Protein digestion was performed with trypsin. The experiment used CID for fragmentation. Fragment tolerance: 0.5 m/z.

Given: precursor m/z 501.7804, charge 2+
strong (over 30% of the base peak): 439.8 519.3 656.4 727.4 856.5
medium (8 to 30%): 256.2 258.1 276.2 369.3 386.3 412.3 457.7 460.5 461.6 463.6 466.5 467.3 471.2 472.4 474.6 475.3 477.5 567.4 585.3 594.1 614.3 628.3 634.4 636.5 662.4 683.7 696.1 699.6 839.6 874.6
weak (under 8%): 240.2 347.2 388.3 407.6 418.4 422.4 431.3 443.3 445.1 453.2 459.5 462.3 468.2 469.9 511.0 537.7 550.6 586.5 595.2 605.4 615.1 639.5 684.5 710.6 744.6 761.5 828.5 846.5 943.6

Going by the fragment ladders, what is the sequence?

Precursor record: m/z 501.7804 | charge 2+ | neutral mass 1001.546 Da.

Take water plus a proton (19.018) as the start and read the y series from the C-terminus:
y2 276.2: +257.2 = a gap consistent with A + W, or C(+57.02) + P, or E + K/Q, or R + T
y3 347.2: +71.0 = A
y4 418.4: +71.2 = A
y5 519.3: +100.9 = T
y6 634.4: +115.1 = D
y8 846.5: +212.1 = a gap consistent with D + P, or L/I + V
MH+ - last y ion: 156.1 = R

b series from the N-terminal end, starting value H+ (1.007):
b2 256.2: +255.2 = a gap consistent with R + V
b3 369.3: +113.1 = L/I
b5 585.3: +216.0 = a gap consistent with D + T, or E + S
b6 656.4: +71.1 = A
b7 727.4: +71.0 = A
b8 856.5: +129.1 = E
MH+ minus water minus the last b ion: 128.0 = K/Q

From b 256.2, y 846.5 and the neutral mass: 99.1 = V

Peptide match RVLDTAAEK; calc. mass 1001.551 Da. The ladders do not distinguish L from I or K from Q.

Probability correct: 99%
Ion assignments: 256.2: b2, 276.2: y2, 347.2: y3, 369.3: b3, 418.4: y4, 467.3: b4-NH3, 468.2: b4-NH3 M+1, 519.3: y5, 567.4: b5-H2O, 585.3: b5, 586.5: b5 M+1, 634.4: y6, 639.5: b6-NH3, 656.4: b6, 727.4: b7, 839.6: b8-NH3, 846.5: y8, 856.5: b8